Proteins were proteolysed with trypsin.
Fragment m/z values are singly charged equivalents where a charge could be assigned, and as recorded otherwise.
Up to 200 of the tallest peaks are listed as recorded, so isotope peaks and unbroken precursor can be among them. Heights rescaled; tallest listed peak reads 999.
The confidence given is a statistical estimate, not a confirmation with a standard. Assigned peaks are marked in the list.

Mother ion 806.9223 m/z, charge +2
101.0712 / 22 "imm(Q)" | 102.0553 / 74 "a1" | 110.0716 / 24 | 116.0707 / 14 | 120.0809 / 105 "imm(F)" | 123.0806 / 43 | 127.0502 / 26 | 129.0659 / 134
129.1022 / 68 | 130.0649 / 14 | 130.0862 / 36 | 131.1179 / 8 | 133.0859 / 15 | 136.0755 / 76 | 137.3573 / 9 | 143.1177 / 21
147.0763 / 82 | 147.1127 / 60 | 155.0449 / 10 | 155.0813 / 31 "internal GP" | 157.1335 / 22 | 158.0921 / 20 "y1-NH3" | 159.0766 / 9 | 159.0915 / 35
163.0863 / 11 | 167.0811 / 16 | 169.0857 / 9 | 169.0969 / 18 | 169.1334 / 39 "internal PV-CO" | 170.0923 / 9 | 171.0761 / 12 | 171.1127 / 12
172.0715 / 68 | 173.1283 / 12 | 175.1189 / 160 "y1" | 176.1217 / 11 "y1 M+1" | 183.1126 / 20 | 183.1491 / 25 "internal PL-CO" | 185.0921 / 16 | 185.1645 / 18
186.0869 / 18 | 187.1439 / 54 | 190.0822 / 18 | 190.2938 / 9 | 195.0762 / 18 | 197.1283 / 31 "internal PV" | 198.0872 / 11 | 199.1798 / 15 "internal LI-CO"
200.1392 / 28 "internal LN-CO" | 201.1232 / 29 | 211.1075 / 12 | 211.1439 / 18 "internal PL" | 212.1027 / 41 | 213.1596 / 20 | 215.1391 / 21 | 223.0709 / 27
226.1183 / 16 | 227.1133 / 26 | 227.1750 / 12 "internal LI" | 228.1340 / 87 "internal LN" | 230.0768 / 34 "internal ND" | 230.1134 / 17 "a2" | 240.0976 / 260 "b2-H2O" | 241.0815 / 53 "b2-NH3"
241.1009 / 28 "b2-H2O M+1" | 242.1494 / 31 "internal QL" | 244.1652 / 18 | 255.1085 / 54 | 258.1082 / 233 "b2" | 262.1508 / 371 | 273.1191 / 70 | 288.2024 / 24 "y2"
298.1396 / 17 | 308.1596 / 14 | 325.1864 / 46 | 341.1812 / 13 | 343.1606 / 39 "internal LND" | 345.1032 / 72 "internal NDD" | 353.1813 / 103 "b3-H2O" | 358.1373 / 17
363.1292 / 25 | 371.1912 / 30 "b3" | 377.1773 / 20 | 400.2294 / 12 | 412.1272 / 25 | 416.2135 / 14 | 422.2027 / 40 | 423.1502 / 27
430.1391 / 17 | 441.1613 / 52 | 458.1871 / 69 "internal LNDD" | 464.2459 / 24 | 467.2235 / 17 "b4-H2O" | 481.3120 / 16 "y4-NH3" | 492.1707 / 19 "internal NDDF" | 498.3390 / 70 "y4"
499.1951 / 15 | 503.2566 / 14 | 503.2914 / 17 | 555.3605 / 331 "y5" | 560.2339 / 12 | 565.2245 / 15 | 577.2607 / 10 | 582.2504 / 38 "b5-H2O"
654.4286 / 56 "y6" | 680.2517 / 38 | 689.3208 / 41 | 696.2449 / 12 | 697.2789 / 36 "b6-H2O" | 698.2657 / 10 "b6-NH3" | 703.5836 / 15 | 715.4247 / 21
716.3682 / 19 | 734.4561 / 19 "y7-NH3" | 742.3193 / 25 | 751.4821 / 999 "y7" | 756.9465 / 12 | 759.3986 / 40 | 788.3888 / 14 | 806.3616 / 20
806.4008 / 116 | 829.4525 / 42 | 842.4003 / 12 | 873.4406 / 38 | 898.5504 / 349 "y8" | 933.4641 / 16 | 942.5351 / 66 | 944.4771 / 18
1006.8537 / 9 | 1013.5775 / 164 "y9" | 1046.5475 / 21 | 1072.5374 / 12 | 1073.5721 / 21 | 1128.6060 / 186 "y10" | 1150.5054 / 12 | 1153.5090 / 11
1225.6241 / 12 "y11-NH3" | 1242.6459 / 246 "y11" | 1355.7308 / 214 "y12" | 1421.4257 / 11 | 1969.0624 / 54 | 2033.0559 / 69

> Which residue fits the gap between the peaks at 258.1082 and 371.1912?
The step is 113.0830; leucine or isoleucine (L/I) has residue mass 113.0841 and matches it.

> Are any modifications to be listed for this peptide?
No, none.

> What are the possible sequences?
EQLNDDFPVGPLIR [99%]

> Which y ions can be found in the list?
y1, y2, y4, y5, y6, y7, y8, y9, y10, y11 and y12.

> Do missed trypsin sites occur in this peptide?
No missed cleavages.